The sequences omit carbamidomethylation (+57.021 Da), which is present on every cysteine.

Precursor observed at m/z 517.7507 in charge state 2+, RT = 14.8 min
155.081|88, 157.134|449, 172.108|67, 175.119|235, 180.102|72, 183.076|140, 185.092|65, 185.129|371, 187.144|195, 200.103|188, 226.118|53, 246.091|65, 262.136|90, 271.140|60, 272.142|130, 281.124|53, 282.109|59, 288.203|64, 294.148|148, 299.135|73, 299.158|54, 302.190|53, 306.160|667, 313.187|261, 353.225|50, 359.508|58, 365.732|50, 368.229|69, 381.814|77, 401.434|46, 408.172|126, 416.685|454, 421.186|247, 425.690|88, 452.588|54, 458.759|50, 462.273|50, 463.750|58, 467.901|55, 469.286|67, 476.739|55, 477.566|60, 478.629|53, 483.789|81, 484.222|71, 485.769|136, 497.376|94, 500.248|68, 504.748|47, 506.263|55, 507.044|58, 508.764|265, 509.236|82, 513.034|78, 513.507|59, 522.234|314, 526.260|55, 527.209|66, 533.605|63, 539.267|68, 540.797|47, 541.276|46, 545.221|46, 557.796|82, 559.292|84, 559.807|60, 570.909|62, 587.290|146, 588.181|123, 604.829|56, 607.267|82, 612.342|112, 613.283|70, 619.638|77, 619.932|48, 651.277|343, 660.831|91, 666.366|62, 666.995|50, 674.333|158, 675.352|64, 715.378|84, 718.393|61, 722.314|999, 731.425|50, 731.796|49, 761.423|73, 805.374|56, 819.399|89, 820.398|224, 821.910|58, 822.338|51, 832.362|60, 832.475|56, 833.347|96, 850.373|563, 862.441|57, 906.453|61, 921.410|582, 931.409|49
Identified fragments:
* 175.119 = y1
* 306.160 = y2
* 421.186 = y3
* 522.234 = y4
* 651.277 = y5
* 722.314 = y6
* 850.373 = y7
* 425.690 = y7^2
* 921.410 = y8
* 185.129 = b2
* 313.187 = b3
* 832.362 = y7-18
* 833.347 = y7-17
* 416.685 = y7-18^2
* 157.134 = a2
* 509.236 = precursor-17^2
* 172.108 = int(AQ-28)
* 200.103 = int(AQ)
* 271.140 = int(AQA)
Interpretation: LAQAETDMR
P(correct): 0.99
Elemental formula: C41H71N13O16S; Calculated monoisotopic mass: 1033.4862 Da; Precursor error: +0.6 ppm; Bond coverage: 8 of 8; From protein: Uncharacterized protein (TGME49_220520, S8F5N7); Position in protein: 1994-2002; Species: Toxoplasma gondii; Measured neutral mass: 1033.487 Da; Residues whose order the peaks leave open: none

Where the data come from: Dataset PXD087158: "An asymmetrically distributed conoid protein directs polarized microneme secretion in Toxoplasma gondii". Sample source (organism): Toxoplasma gondii ME49. Experimental condition: extract: streptavidin enrichment of biotinylated proteins, in-gel tryptic digest. Cleavage enzyme: trypsin.